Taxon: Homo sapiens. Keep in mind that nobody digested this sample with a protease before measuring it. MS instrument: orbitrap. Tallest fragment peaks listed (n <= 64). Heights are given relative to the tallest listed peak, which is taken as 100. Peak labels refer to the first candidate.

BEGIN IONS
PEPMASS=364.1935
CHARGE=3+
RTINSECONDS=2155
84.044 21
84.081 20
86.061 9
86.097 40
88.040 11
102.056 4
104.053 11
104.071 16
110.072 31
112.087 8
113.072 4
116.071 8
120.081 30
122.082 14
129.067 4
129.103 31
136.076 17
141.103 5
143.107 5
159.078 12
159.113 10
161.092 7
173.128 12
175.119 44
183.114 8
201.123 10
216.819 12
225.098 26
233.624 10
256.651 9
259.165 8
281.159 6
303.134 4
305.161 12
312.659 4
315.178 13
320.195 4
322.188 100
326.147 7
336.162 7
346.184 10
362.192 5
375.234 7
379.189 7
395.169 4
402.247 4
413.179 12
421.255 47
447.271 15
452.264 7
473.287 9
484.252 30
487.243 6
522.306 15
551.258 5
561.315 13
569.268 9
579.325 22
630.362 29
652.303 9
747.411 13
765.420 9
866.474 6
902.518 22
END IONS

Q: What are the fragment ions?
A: imm(H) 110.072; imm(R-17) 112.087; imm(F) 120.081; int. GT 159.078; a2 161.092; int. TV-28 173.128; y1 175.119; int. TV-18 183.114; int. TV 201.123; int. SH 225.098; y5-18^2+ 281.159; y2-17 305.161; y2 322.188; b3 326.147; b4-18 395.169; b4 413.179; y3 421.255; y4 522.306; b6-18 551.258; y5-18 561.315; b6 569.268; y5 579.325; b7-18 652.303; y7-18 747.411; y7 765.420

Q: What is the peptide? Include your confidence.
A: TSHSVGTVFR
Estimated confidence: very high, 99%

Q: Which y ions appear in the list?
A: y1, y2, y3, y4, y5 and y7.

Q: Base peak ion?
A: The peak at m/z 322.188 is assigned to y2, which represents the last 2 residues (FR), charge 1+.

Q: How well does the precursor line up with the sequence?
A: Against the calculated m/z of 364.1928, the error is +1.8 ppm.

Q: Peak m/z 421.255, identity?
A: At m/z 421.255: y3, corresponding to the last 3 residues (VFR), charge 1+.